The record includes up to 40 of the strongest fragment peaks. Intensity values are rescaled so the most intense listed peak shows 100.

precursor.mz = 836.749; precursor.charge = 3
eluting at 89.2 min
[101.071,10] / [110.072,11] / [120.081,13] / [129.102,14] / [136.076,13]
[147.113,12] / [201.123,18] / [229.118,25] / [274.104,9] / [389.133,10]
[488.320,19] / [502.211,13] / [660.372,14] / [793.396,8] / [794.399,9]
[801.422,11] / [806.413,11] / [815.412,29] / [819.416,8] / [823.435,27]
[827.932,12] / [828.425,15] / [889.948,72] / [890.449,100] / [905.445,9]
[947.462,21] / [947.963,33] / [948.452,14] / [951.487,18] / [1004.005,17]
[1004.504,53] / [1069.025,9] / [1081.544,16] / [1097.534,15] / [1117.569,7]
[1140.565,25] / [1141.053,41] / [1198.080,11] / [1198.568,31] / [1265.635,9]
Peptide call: IDSGELDPERMGSGIQYGDISLR
Estimated confidence: strong
Monoisotopic mass: 2507.1962 Da
Matched intensity: 59%
Backbone bonds with an ion: 10 of 22
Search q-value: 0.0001
Labelled peaks:
  101.071 imm. Q
  136.076 imm. Y
  201.123 a2
  229.118 b2
  274.104 SGE internal
  389.133 DSGE internal
  488.320 y4
  502.211 b5
  660.372 y6
  806.413 y7-NH3
  823.435 y7
  889.948 y16++
  890.449 y16++ 13C
  947.462 y17++
  947.963 y17++ 13C
  951.487 y8
  1004.005 y18++
  1140.565 y21++
  1198.080 y22++
  1265.635 y12

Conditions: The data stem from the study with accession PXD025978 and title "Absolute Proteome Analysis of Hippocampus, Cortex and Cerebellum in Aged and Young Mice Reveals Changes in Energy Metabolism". Organism: Mus musculus. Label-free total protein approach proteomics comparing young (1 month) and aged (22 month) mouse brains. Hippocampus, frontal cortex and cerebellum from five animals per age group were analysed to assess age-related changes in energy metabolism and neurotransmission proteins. Experimental condition: strain: C57BL/10J; extract: SDS lysate, MED FASP LysC and trypsin digest. Proteolysis was carried out with trypsin. Instrument: Q Exactive HF, HCD.